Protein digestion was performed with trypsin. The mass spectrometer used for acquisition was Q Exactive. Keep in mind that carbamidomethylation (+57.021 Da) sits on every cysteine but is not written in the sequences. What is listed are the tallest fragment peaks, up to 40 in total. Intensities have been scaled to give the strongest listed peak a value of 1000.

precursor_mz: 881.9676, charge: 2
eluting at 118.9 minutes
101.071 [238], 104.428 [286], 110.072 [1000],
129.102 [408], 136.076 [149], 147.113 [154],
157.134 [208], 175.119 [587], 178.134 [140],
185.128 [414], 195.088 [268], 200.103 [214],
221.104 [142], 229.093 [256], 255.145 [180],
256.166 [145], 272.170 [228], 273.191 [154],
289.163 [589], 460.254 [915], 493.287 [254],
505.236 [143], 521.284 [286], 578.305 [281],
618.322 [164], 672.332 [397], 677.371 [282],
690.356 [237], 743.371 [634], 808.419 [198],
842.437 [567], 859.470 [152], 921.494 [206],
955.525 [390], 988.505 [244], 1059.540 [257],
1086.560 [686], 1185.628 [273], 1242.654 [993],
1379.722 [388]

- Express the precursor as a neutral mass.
  From (m/z − 1.00728) × 2 we get 1761.921 Da.

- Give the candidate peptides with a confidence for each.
  #1 LAAQHGVMLVAPDTSPR (prob. 99%)

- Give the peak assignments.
  y1 175.119, y2 272.170, y4 460.254, y6 672.332, y7 743.371, y8 842.437, y9 955.525, y10 1086.560, y11 1185.628, y12 1242.654, y13 1379.722, y13^2+ 690.356, b2 185.128, b3 256.166, b5 521.284, b6 578.305, b7 677.371, b8 808.419, b9 921.494, y2-17 255.145, a2 157.134, a5 493.287, internal HG 195.088, internal AQ 200.103, imm. Q 101.071, imm. H 110.072

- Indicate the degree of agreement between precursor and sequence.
  Using the theoretical m/z of 881.9671, one obtains an error of +0.6 ppm.

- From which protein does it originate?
  S-formylglutathione hydrolase (fghA, A0ABR4RK75), residues 71 to 87.